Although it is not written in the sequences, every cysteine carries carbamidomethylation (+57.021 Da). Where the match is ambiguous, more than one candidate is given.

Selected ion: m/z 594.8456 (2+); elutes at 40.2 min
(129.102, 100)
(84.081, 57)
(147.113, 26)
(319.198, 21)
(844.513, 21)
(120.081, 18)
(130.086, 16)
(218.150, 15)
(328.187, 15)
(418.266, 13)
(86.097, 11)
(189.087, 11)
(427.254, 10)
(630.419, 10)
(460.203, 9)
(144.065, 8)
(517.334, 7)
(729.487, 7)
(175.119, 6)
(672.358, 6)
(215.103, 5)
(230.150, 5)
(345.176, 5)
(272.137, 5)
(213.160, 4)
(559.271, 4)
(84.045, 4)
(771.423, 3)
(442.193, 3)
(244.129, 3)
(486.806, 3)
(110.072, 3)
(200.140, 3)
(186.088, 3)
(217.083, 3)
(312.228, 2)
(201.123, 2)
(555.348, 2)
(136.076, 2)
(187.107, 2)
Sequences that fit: {"DTKDVLVVTAK": 0.99}
Theoretical neutral mass: 1187.6762 Da
Precursor mass error: +0.4 ppm
Bond coverage: 9 of 10
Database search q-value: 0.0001
Precursor neutral mass: 1187.677 Da
Fragment assignments:
y1 147.113
y2 218.150
y3 319.198
y4 418.266
y5 517.334
y6 630.419
y7 729.487
y8 844.513
y9 2+ 486.806
b2 217.083
b3 345.176
b4 460.203
b5 559.271
b6 672.358
b7 771.423
y1-H2O 129.102
y1-NH3 130.086
y2-H2O 200.140
y2-NH3 201.123
b4-H2O 442.193
a2 189.087
internal-DV-CO 187.107
internal-VL 213.160
internal-DV 215.103
internal-TK 230.150
internal-KD 244.129
internal-VLV 312.228
internal-DVL 328.187
internal-DVLV 427.254
imm(K-NH3) 84.081
imm(L/I) 86.097

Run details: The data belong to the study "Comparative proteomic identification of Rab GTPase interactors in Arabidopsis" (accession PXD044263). Material from Arabidopsis thaliana was analysed. Recorded for this sample: strain: Col-0; material: roots; treatment: naphthyl acetic acid; dose: 5 µM; time: 3 days after treatment (17 days growth); medium: 0.3x Murashige and Skoog, 1% sucrose, liquid; extract: anti-GFP co-immunoprecipitation of crosslinked microsomes. Proteolysis was carried out with trypsin. Data were collected on Q Exactive.